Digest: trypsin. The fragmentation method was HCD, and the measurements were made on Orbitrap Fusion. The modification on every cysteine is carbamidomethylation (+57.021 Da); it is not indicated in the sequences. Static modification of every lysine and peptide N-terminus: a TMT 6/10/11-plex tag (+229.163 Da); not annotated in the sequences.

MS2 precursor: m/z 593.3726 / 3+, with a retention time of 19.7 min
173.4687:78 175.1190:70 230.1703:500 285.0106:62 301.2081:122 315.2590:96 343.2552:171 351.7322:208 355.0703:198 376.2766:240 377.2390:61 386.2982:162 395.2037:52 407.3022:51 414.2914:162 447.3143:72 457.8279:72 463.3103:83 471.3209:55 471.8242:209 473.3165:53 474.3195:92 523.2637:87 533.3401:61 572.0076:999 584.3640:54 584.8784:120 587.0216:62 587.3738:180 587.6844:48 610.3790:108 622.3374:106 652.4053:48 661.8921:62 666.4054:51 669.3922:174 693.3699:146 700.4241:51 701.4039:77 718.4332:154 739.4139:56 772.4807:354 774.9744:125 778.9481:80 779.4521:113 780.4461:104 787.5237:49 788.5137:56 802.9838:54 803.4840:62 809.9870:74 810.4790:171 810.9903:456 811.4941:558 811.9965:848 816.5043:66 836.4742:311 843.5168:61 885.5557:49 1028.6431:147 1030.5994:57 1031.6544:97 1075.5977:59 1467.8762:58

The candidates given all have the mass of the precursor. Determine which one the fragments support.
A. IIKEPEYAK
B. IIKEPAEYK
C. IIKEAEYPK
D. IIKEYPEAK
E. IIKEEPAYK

Option A. b and y ions with a match: 12 for A, 8 for B, 7 for C, 9 for D and 9 for E.

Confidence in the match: 99%
Fragment annotation: intact tag 230.1703 | y5 836.4742 | y1 376.2766 | b4 2+ 471.8242 | precursor-H2O 3+ 587.3738 | b1 343.2552 | y8 2+ 718.4332 | b6 2+ 584.8784 | y3 610.3790 | a1 315.2590 | b4-NH3 2+ 463.3103 | y2 447.3143 | y7 2+ 661.8921 | y4 739.4139 | int(KEP) 584.3640 | b7 2+ 666.4054 | b3 2+ 407.3022